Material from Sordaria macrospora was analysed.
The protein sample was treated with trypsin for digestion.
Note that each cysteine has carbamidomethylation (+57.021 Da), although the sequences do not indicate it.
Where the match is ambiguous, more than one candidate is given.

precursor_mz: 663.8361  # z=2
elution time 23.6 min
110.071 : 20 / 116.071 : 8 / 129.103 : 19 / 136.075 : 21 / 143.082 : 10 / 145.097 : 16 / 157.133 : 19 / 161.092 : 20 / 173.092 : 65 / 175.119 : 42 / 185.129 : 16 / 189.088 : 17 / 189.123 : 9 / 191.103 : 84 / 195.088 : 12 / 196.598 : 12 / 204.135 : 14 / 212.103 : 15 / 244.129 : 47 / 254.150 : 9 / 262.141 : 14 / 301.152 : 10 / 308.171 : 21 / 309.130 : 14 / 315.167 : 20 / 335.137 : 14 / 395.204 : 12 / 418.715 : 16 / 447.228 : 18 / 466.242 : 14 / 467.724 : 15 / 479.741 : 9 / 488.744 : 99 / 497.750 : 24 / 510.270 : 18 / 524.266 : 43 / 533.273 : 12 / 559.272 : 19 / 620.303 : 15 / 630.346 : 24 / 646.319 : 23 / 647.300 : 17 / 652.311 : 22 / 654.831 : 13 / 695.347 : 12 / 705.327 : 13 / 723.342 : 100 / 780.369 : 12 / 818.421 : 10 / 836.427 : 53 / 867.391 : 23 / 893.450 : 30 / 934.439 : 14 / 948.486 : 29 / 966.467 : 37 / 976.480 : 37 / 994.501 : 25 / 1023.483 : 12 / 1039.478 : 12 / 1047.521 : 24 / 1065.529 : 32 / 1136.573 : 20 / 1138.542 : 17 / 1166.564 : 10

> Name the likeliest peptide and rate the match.
IGHSAGEALGTAATA
Estimated probability: 0.99

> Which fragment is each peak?
imm(H) 110.071, internal-AA 143.082, internal-AL-CO 157.133, y2-H2O 173.092, internal-AL 185.129, y2 191.103, internal-GH 195.088, y3-H2O 244.129, y3 262.141, internal-GTAA 301.152, b3 308.171, y4-H2O 315.167, b4 395.204, b9++ 418.715, b10++ 447.228, b5 466.242, b11-H2O++ 488.744, b11++ 497.750, b12-H2O++ 524.266, b12++ 533.273, b7 652.311, parent-H2O++ 654.831, a8 695.347, b8-H2O 705.327, b8 723.342, b9-H2O 818.421, b9 836.427, b10 893.450, b11-H2O 976.480, b11 994.501, b12-H2O 1047.521, b12 1065.529, b13 1136.573, y13-H2O 1138.542

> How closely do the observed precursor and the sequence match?
The calculated value is m/z 663.8360, and the resulting error is +0.1 ppm.